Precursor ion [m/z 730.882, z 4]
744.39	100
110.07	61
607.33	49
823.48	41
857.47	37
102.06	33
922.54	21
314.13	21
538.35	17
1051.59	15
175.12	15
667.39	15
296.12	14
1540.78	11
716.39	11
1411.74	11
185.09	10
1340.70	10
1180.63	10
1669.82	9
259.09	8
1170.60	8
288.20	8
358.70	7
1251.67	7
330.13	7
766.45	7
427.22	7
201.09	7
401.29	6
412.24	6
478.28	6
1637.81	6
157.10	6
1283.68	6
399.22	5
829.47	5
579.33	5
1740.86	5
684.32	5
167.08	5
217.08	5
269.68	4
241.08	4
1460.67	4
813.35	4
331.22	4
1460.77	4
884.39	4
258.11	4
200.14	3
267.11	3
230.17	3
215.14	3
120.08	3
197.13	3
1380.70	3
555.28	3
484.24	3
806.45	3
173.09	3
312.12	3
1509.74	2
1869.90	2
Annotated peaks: b4 (744.39) | Imm-H (110.07) | b3 (607.33) | y7 (823.48) | b5 (857.47) | Imm-E (102.06) | y8 (922.54) | internal PSE (314.13) | y4 (538.35) | y9 (1051.59) | y1 (175.12) | y5 (667.39) | internal PSE-H2O (296.12) | b12 (1540.78) | a4 (716.39) | b11 (1411.74) | internal PS (185.09) | b10 (1340.70) | y10 (1180.63) | b13 (1669.82) | internal EE (259.09) | b8 (1170.60) | y2 (288.20) | y11 (1251.67) | internal AEE (330.13) | y6 (766.45) | internal IPSE (427.22) | internal AE (201.09) | y3 (401.29) | y7(2+) (412.24) | b2 (478.28) | y15 (1637.81) | internal VG (157.10) | b9 (1283.68) | a5 (829.47) | a3 (579.33) | b14 (1740.86) | internal PS-H2O (167.08) | internal SE (217.08) | y4(2+) (269.68) | internal EE-H2O (241.08) | b1 (331.22) | internal GAE (258.11) | internal EH (267.11) | tag ion (230.17) | Imm-F (120.08) | y12 (1380.70) | internal PSEIGA (555.28) | internal PSEIG (484.24) | y7-NH3 (806.45) | internal AE-CO (173.09) | internal AEE-H2O (312.12) | y13 (1509.74) | b15 (1869.90)
Putative IDs:
1. (+229.16)-TFEHIPSEIGAEEAEEVGVEHLLR | 0.99
Modified residues: a TMT 6/10/11-plex tag on the N-terminus; Molecular formula: C126[13C]4H203N32[15N]O43; Intensity explained: 94%; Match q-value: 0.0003; Organism: Nematostella vectensis; Precursor neutral mass: 2919.499 Da; Stretches of unproven order: P6-E8

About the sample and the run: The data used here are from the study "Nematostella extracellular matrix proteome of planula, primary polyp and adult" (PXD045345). Sample origin: Nematostella vectensis. Conditions of this sample: material: decellularized mesoglea (extracellular matrix). Cleaved with trypsin. The instrument used was Q Exactive.